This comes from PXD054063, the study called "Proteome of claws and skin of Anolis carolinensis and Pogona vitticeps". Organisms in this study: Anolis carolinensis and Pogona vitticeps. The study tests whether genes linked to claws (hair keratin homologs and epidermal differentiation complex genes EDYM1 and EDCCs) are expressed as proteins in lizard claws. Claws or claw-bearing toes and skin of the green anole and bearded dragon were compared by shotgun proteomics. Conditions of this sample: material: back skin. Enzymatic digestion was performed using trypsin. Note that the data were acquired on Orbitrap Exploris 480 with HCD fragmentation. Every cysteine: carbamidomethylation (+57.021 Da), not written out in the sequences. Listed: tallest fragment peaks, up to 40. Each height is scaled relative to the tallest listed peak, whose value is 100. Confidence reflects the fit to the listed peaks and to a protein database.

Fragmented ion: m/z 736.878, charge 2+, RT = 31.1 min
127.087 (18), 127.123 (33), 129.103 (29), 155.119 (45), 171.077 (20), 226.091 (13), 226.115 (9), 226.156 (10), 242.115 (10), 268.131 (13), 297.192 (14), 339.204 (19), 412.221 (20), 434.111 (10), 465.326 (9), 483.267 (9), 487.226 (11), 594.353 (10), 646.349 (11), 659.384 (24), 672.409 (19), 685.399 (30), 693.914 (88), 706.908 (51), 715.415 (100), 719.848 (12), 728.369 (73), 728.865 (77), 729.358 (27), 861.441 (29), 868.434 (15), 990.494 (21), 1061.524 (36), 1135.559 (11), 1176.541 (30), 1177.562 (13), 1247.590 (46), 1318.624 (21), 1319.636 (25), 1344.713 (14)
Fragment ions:
* 127.12 = a1
* 155.12 = b1
* 226.16 = b2
* 297.19 = b3
* 412.22 = b4
* 487.23 = y9-NH3 2+
* 659.38 = y6
* 728.37 = parent-NH3 2+
* 728.87 = parent-NH3 2+ M+1
* 861.44 = y8
* 990.49 = y9
* 1061.52 = y10
* 1176.54 = y11
* 1247.59 = y12
* 1318.62 = y13
* 1319.64 = y13 M+1
Likeliest peptide: (+26)-KAADAESDVASLNR (likely)